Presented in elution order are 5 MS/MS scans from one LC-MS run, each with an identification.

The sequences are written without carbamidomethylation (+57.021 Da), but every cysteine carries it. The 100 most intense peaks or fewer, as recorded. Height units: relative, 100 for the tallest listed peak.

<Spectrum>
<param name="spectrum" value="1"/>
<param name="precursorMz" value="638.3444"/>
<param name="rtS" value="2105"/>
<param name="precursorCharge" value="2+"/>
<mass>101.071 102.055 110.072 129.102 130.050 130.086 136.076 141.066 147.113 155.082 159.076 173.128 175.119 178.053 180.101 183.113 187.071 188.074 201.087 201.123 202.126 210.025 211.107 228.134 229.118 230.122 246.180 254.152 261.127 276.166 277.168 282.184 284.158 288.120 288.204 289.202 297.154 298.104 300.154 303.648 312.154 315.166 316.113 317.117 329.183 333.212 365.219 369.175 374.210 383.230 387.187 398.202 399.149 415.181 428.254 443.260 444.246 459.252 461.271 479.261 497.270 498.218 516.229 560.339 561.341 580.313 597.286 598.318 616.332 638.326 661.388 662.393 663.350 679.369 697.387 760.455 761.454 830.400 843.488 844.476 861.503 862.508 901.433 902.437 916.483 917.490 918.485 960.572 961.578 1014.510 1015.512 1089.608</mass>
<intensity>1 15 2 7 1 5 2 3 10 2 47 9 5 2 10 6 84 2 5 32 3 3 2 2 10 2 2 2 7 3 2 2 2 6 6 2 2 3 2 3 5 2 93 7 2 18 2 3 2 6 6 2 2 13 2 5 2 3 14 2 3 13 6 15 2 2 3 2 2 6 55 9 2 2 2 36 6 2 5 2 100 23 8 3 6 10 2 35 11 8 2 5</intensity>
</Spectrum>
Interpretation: DAEVTVTVQSVK [99%]
Bonds covered: 10 of 11; Organism: Amycolatopsis mediterranei
Peak identities: 101.07 (Imm-Q), 102.06 (Imm-E), 129.10 (y1-H2O), 130.09 (y1-NH3), 147.11 (y1), 159.08 (a2), 173.13 (int VT-CO), 183.11 (int VT-H2O), 187.07 (b2), 188.07 (b2 isotope), 201.09 (int AE), 201.12 (int VT), 202.13 (int VT isotope), 211.11 (int EV-H2O), 228.13 (int VQ), 229.12 (int EV), 230.12 (int EV isotope), 246.18 (y2), 288.12 (a3), 297.15 (int VQS-H2O), 298.10 (b3-H2O), 300.15 (int AEV), 315.17 (int VQS), 316.11 (b3), 317.12 (b3 isotope), 329.18 (int TVQ), 333.21 (y3), 387.19 (a4), 415.18 (b4), 443.26 (y4-H2O), 444.25 (y4-NH3), 461.27 (y4), 498.22 (b5-H2O), 516.23 (b5), 560.34 (y5), 561.34 (y5 isotope), 597.29 (b6-H2O), 661.39 (y6), 662.39 (y6 isotope), 760.46 (y7), 761.45 (y7 isotope), 843.49 (y8-H2O), 844.48 (y8-NH3), 861.50 (y8), 862.51 (y8 isotope), 960.57 (y9), 961.58 (y9 isotope), 1089.61 (y10)

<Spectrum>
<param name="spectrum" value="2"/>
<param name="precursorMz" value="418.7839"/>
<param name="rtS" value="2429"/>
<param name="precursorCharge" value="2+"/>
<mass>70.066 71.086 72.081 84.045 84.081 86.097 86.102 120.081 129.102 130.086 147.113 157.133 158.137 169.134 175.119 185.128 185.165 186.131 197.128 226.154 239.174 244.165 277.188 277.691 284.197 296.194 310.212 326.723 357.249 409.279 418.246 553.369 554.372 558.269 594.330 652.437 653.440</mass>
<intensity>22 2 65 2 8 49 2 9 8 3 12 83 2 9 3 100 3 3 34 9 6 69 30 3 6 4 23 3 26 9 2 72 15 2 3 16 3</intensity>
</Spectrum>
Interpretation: ALVPVLPK [99%]
Bonds covered: 5 of 7; Organism: Amycolatopsis mediterranei
Peak identities: 70.07 (Imm-P), 72.08 (Imm-V), 84.08 (Imm-K-NH3), 86.10 (Imm-L/I), 129.10 (y1-H2O), 130.09 (y1-NH3), 147.11 (y1), 157.13 (a2), 158.14 (a2 isotope), 169.13 (int VP-CO), 185.13 (b2), 186.13 (b2 isotope), 197.13 (int VP), 226.15 (y2-H2O), 244.17 (y2), 277.19 (y5(2+)), 277.69 (y5(2+) isotope), 284.20 (b3), 296.19 (int VPV), 310.21 (int LVP), 326.72 (y6(2+)), 357.25 (y3), 409.28 (int LVPV), 553.37 (y5), 554.37 (y5 isotope), 652.44 (y6), 653.44 (y6 isotope)

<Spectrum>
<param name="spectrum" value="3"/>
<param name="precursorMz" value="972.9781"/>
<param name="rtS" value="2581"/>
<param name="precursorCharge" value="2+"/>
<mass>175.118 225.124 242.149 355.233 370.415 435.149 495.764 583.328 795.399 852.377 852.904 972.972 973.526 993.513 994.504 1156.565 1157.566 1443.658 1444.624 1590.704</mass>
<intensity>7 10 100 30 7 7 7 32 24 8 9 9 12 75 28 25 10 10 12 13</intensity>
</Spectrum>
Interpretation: IQIFGDDYPTPDHTAVR [99%]
Bonds covered: 8 of 16; Organism: Amycolatopsis mediterranei
Peak identities: 175.12 (y1), 225.12 (b2-NH3), 242.15 (b2), 355.23 (b3), 435.15 (int FGDD), 583.33 (y5), 795.40 (y7), 972.97 (prec(2+)), 993.51 (y9), 1156.57 (y10), 1157.57 (y10 isotope), 1443.66 (y13), 1590.70 (y14)

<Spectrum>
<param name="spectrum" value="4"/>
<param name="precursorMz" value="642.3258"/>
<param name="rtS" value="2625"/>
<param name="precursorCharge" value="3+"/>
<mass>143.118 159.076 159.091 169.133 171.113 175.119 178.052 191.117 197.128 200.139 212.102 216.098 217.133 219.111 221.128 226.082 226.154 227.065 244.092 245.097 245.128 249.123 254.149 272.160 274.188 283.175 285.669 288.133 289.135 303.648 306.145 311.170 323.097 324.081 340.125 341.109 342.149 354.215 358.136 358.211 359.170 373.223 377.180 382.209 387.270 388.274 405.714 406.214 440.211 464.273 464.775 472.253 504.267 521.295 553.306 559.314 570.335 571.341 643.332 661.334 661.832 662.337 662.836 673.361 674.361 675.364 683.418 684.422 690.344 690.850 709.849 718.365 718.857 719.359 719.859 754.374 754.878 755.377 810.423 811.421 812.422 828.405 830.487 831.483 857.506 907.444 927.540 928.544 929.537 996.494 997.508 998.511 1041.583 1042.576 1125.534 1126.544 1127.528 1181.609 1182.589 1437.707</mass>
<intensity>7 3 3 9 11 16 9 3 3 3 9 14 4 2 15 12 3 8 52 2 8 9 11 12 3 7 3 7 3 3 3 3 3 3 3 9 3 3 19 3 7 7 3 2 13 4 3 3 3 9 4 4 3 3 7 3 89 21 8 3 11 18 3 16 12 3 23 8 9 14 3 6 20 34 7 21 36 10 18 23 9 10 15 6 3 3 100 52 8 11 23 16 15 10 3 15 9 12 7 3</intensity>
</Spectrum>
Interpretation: LGTFAGGPVEWHNGDIVR [90%]
Bonds covered: 12 of 17; Organism: Amycolatopsis mediterranei
Peak identities: 143.12 (a2), 159.09 (Imm-W), 171.11 (b2), 175.12 (y1), 254.15 (b3-H2O), 272.16 (b3), 274.19 (y2), 387.27 (y3), 388.27 (y3 isotope), 405.71 (y7(2+)), 472.25 (b5-H2O), 559.31 (y5), 661.33 (y11(2+)), 673.36 (y6), 674.36 (y6 isotope), 675.36 (y6 2nd isotope), 709.85 (y13-NH3(2+)), 718.37 (y13(2+)), 810.42 (y7), 996.49 (y8), 1125.53 (y9)

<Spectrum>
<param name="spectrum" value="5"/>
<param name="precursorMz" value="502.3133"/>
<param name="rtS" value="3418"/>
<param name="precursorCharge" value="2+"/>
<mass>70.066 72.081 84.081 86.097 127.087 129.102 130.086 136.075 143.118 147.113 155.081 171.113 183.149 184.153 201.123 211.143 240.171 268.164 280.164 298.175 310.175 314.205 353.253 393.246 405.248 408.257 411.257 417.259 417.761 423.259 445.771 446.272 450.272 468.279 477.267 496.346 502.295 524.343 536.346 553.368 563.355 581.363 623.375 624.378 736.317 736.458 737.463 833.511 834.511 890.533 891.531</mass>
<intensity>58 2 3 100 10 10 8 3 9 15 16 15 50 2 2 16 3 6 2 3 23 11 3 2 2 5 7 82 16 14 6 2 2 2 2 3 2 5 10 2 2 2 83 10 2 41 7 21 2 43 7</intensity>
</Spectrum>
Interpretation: LGPISLLYK [99%]
Bonds covered: 8 of 8; Organism: Amycolatopsis mediterranei
Peak identities: 70.07 (Imm-P), 84.08 (Imm-K-NH3), 86.10 (Imm-L/I), 127.09 (int GP-CO), 129.10 (y1-H2O), 130.09 (y1-NH3), 136.08 (Imm-Y), 143.12 (a2), 147.11 (y1), 155.08 (int GP), 171.11 (b2), 183.15 (int PI-CO), 184.15 (int PI-CO isotope), 201.12 (int IS), 211.14 (int PI), 240.17 (a3), 268.16 (b3), 280.16 (int PIS-H2O), 298.18 (int PIS), 310.18 (y2), 314.21 (int ISL), 405.25 (y3-H2O), 408.26 (y7-H2O(2+)), 411.26 (int PISL), 417.26 (y7(2+)), 417.76 (y7(2+) isotope), 423.26 (y3), 445.77 (y8(2+)), 446.27 (y8(2+) isotope), 450.27 (b5-H2O), 468.28 (b5), 477.27 (int SLLY), 524.34 (int PISLL), 536.35 (y4), 553.37 (a6), 563.36 (b6-H2O), 581.36 (b6), 623.38 (y5), 624.38 (y5 isotope), 736.46 (y6), 737.46 (y6 isotope), 833.51 (y7), 834.51 (y7 isotope), 890.53 (y8), 891.53 (y8 isotope)

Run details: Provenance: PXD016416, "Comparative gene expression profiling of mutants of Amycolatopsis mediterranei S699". Organism of origin: Amycolatopsis mediterranei S699. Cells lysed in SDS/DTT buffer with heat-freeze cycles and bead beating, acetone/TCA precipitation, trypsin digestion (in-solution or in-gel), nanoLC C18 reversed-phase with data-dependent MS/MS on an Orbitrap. Experimental condition: material: cells. enzyme=trypsin. Run on Q Exactive.